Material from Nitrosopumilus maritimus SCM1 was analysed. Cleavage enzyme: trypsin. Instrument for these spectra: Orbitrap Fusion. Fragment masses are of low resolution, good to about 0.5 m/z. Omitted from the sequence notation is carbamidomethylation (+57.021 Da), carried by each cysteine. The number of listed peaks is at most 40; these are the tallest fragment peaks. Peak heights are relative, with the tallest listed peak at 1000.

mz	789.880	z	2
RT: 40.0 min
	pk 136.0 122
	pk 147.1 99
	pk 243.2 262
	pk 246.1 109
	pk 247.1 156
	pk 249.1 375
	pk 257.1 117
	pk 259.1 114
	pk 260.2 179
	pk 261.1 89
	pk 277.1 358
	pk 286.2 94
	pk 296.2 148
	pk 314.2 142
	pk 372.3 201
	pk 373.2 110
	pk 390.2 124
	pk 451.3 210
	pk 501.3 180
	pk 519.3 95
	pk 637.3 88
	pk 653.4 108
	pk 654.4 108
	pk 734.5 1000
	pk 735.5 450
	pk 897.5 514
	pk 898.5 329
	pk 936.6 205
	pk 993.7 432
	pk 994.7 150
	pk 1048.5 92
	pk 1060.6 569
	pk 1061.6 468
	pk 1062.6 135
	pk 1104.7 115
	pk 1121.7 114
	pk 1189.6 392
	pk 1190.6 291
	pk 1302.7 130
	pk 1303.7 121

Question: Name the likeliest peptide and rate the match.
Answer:
1) EFLEYYPADYLR: firm, 99%

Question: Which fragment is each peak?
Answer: 451.3 y3 | 637.3 y5 | 734.5 y6 | 897.5 y7 | 1060.6 y8 | 1189.6 y9 | 1302.7 y10 | 277.1 b2 | 390.2 b3 | 519.3 b4 | 259.1 b2-18 | 372.3 b3-18 | 501.3 b4-18 | 249.1 a2 | 654.4 a5 | 136.0 immonium Y | 735.5 y6 13C | 898.5 y7 13C | 1061.6 y8 13C | 1190.6 y9 13C | 1303.7 y10 13C

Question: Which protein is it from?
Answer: Methionine--tRNA ligase (metG, A9A2E8), residues 341 to 352.